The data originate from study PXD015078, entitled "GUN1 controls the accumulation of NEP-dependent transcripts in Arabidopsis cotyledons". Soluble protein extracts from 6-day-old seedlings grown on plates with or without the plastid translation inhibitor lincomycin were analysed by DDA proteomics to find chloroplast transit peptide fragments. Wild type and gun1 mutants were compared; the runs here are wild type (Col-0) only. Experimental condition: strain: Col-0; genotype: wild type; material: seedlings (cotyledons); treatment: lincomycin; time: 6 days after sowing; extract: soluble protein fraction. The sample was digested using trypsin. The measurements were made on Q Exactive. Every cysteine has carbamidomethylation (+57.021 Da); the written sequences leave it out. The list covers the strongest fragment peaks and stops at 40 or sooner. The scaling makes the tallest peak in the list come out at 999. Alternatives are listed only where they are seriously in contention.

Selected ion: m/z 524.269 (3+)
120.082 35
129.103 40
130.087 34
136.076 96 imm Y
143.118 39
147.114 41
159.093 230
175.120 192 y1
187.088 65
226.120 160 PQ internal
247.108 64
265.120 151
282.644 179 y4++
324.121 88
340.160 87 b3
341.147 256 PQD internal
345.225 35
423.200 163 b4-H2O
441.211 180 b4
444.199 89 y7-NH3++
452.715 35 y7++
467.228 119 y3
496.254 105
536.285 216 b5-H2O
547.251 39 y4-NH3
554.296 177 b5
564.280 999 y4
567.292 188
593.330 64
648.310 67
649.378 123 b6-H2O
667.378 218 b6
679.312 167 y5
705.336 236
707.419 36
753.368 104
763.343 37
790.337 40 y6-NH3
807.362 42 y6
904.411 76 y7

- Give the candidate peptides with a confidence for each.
  TTHTILPQDPYER [secure, 99%]

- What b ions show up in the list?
  b3, b4, b5 and b6.

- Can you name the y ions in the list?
  y1, y3, y4, y5, y6 and y7.

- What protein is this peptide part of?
  Glutathione S-transferase U8 (GSTU8, Q9SR36), residues 83 to 95 (not unique: other genes encoding it, 1).